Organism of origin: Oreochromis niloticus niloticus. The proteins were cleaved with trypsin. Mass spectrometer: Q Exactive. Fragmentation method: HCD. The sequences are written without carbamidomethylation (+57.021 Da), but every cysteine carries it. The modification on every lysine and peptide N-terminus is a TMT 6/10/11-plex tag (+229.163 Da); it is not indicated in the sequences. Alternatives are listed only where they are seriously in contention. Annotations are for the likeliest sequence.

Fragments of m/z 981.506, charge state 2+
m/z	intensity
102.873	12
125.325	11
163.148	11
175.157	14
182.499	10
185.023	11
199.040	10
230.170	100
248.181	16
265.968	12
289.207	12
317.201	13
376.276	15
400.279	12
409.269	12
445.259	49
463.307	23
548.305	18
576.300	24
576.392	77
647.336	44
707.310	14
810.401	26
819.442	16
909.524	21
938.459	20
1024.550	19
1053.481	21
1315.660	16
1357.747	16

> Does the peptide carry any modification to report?
No, there is none to report.

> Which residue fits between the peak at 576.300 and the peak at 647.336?
A gap of 71.036 fits alanine (A), residue mass 71.037.

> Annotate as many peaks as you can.
376.276  y1 +K
463.307  y2 +S
576.392  y3 +I
909.524  y6 +AFD
1024.550  y7 +D
1315.660  y9 +YQ
317.201  b1 +S
445.259  b2 +Q
576.300  b3 +M
647.336  b4 +A
810.401  b5 +Y
938.459  b6 +Q
1053.481  b7 +D
289.207  a1
548.305  a3
230.170  intact tag

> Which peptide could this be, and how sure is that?
SQMAYQDAFDISK - high, 99%

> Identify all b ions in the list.
b1, b2, b3, b4, b5, b6 and b7.

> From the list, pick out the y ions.
y1, y2, y3, y6, y7 and y9.